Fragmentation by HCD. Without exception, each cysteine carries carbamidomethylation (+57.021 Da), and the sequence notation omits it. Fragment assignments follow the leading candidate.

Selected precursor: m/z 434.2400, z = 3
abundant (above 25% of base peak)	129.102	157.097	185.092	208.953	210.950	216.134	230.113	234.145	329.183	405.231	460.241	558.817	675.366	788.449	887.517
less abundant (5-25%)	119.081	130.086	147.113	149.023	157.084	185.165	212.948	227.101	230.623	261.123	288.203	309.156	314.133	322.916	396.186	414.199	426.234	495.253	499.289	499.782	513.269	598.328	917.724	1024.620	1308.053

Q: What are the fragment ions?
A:
  460.241 y4
  405.231 y11^3
  129.102 y1-18
  157.097 a2
  675.366 y6
  230.113 internal TQ
  234.145 y2
  788.449 y7
  185.092 b2
  887.517 y8
  558.817 y10^2
  329.183 y6-18^2
  216.134 y2-18
  499.782 y9-17^2
  426.234 internal PTQV
  513.269 b5
  396.186 b4-18
  230.623 y4^2
  499.289 y9-18^2
  147.113 y1
  414.199 b4
  495.253 b5-18
  227.101 internal PE
  130.086 y1-17
  314.133 internal PES

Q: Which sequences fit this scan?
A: SPTQVISKPESK (near certain, 99%)